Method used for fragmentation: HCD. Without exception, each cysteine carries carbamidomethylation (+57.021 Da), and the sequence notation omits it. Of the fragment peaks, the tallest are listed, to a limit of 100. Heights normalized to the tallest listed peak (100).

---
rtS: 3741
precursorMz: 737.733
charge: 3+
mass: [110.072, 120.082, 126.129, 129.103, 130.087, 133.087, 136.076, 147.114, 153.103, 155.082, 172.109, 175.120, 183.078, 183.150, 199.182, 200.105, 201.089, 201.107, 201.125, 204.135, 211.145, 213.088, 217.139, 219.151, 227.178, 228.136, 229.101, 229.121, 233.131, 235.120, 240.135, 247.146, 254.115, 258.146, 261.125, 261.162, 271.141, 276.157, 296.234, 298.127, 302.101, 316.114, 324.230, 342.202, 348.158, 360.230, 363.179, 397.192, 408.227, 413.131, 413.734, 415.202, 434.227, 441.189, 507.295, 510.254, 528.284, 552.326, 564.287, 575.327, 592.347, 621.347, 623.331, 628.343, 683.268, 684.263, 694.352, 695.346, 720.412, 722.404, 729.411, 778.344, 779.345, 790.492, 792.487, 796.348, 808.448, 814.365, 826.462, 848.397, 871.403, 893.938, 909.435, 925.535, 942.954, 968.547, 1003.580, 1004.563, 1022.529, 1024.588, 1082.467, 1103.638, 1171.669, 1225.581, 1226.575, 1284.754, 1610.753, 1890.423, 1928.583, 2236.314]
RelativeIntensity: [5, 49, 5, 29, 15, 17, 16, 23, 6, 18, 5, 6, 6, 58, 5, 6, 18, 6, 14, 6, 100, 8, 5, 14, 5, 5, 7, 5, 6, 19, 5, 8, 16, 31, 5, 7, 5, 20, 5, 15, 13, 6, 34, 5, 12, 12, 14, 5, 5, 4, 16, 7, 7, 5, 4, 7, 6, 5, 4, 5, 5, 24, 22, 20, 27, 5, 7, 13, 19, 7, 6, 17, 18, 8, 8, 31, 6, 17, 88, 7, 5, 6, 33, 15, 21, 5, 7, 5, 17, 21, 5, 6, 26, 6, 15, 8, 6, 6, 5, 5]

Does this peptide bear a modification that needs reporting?
No, nothing to report.

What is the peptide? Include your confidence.
QAAEDADILIFVVPHQFIGK 0.99

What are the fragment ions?
y7: 826.462
imm F: 120.082
b9-18: 909.435
b8-18: 796.348
y1-18: 129.103
b7-18: 683.268
y10: 1171.669
y1: 147.114
internal PHQFI: 623.331
y9: 1024.588
b8: 814.365
b10-18: 1022.529
b3-17: 254.115
y7^2+: 413.734
y1-17: 130.087
y8: 925.535
internal PHQ: 363.179
internal DAD: 302.101
internal IFV: 360.230
y11: 1284.754
b2-17: 183.078
internal AED: 316.114
b2: 200.105
y2: 204.135
y6: 729.411
b3: 271.141
internal DIL: 342.202
y5-17: 575.327
y5: 592.347
imm H: 110.072
b7-17: 684.263
a2: 172.109